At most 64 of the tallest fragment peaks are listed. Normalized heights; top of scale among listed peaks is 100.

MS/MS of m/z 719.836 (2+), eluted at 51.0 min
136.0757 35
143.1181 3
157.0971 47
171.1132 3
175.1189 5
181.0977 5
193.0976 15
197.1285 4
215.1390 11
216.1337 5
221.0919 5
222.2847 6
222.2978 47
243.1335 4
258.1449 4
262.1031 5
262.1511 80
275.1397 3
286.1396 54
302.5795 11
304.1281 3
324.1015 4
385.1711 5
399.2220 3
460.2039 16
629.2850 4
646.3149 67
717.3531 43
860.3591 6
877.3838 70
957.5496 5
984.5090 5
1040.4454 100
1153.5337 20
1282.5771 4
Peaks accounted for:
m/z 175.1189: y1
m/z 262.1511: y2
m/z 646.3149: y6
m/z 717.3531: y7
m/z 877.3838: y8
m/z 1040.4454: y9
m/z 1153.5337: y10
m/z 1282.5771: y11
m/z 157.0971: b2
m/z 286.1396: b3
m/z 399.2220: b4
m/z 629.2850: y6-NH3
m/z 860.3591: y8-NH3
m/z 258.1449: a3
m/z 215.1390: int. EI-CO
m/z 243.1335: int. EI
m/z 324.1015: int. YC(+57.02)
m/z 385.1711: int. PTAD
m/z 136.0757: imm Y
ID: GVEIYC(+57.02)APTADSR
Chance of being right: 0.99
PTMs: carbamidomethylation on C6
Formula: C60H95N17O22S
Theoretical neutral mass: 1437.6558 Da
Cleavages seen: 8 of 12
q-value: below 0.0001
Species: Cajanus cajan
Neutral mass: 1437.657 Da
Order not fixed by the main ion series: G1-V2, P8-D11

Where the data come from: Organism: Cajanus cajan. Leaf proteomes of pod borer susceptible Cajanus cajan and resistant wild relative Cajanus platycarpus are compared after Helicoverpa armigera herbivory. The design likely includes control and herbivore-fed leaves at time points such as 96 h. Sample details: material: leaf. The peptides result from digestion with trypsin. Instrument for these spectra: Q Exactive HF.